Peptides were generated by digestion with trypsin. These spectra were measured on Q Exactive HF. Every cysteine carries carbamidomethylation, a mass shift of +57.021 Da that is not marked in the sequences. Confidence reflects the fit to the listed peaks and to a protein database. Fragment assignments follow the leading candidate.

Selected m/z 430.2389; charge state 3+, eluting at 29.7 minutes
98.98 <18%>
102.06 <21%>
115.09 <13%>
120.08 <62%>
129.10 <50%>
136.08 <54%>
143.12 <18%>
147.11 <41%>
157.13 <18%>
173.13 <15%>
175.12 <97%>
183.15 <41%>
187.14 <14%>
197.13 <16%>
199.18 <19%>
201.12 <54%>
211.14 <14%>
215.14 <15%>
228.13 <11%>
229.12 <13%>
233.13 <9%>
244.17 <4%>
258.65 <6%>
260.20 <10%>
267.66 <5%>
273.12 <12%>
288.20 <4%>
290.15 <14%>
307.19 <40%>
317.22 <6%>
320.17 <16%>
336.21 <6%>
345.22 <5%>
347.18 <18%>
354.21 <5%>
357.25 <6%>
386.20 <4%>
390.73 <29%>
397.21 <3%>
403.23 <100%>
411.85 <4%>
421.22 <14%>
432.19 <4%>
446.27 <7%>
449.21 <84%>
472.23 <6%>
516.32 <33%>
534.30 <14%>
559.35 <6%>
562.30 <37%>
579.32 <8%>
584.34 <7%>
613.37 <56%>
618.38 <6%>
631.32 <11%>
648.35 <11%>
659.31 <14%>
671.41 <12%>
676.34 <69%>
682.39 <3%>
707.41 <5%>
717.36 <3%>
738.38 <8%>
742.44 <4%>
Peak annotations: 175.12 -> y1 +R | 290.15 -> y2 +D | 403.23 -> y3 +I | 516.32 -> y4 +I | 613.37 -> y5 +P | 307.19 -> y5 2+ | 320.17 -> b2 +RY | 449.21 -> b3 +E | 562.30 -> b4 +I | 676.34 -> b5 +N | 273.12 -> y2-NH3 | 386.20 -> y3-NH3 | 432.19 -> b3-NH3 | 659.31 -> b5-NH3 | 421.22 -> a3 | 534.30 -> a4 | 648.35 -> a5 | 183.15 -> int PI-CO | 201.12 -> int ID-CO | 211.14 -> int PI | 228.13 -> int IN | 229.12 -> int ID | 102.06 -> imm E | 136.08 -> imm Y
Best match: RYEINPIIDR (0.99)
Modified residues: none | Mass error: +1.0 ppm | Intensity explained: 62% | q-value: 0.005 | Measured neutral mass: 1287.695 Da | Residues whose order the peaks leave open: R1-Y2